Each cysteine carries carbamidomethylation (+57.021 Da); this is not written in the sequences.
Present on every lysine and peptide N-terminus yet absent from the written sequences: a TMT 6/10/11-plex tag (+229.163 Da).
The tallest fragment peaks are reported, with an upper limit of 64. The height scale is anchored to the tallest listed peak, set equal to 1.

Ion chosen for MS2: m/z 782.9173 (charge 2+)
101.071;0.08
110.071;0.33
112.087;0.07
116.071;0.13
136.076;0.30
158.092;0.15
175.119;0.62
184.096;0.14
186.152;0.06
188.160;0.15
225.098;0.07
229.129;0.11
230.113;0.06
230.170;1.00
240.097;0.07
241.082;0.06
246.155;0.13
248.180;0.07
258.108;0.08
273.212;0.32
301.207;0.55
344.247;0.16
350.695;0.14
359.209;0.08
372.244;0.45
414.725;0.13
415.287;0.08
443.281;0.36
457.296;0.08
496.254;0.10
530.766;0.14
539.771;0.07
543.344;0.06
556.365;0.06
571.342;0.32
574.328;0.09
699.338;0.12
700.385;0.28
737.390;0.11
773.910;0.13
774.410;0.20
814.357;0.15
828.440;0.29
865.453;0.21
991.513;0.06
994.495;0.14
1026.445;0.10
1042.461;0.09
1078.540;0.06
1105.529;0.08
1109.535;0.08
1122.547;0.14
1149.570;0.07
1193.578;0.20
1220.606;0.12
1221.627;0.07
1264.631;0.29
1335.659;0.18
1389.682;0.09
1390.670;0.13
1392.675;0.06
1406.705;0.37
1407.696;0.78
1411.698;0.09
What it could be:
- AAAQEQYSAAVAR: 0.99
Modified residues: only the fixed ones
Mass error: -0.5 ppm
Source protein: Inter-alpha-trypsin inhibitor heavy chain H4 (ITIH4, Q3T052)
Protein's organism: Bos taurus
Precursor neutral mass: 1563.820 Da
Fragment matches:
101.071: immonium Q
112.087: immonium R-NH3
136.076: immonium Y
158.092: y1-NH3
175.119: y1
229.129: y2-NH3
230.113: int. SAA
230.170: cleaved tag
240.097: int. QE-H2O
246.155: y2
258.108: int. QE
273.212: a1
301.207: b1
344.247: a2
372.244: b2
415.287: a3
443.281: b3
543.344: a4
571.342: b4
574.328: y6
700.385: b5
737.390: y7
773.910: precursor-H2O++
774.410: precursor-NH3++
828.440: b6
865.453: y8
991.513: b7
994.495: y9
1078.540: b8
1105.529: y10-NH3
1122.547: y10
1149.570: b9
1193.578: y11
1220.606: b10
1264.631: y12

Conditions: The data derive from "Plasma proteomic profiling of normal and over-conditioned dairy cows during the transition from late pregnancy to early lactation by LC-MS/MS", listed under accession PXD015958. The sample analysed here came from Bos taurus. Sample conditions: strain: Holstein; material: blood plasma. Protease: trypsin. Mass spectrometer used: Q Exactive Plus.